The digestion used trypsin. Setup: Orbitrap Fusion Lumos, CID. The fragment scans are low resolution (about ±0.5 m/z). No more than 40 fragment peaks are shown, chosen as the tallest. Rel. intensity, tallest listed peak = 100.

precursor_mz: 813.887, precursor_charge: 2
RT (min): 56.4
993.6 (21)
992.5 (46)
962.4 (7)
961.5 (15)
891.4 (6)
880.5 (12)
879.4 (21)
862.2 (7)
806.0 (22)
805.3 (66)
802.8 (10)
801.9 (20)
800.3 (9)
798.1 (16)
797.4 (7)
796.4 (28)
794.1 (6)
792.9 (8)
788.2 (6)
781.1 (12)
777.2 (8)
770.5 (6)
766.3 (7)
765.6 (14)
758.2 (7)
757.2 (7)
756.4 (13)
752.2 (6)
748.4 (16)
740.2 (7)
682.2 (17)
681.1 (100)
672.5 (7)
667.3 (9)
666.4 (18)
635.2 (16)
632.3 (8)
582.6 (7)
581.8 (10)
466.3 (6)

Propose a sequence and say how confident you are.
- DC(triox)PTGILNVDEFKK [90%]

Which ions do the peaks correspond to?
y10^2 (581.8); y11^2 (632.3); b6 (635.2); y5 (666.4); y5 isotope (667.3); y12^2 (681.1); b7 (748.4); y13^2 (756.4); y6 (765.6); p-18^2 (805.3); b8 (862.2); y7 (879.4); y7 isotope (880.5); b9 (961.5); b9 isotope (962.4); y8 (992.5); y8 isotope (993.6)

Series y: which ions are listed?
y5, y6, y7, y8, y10, y11, y12 and y13.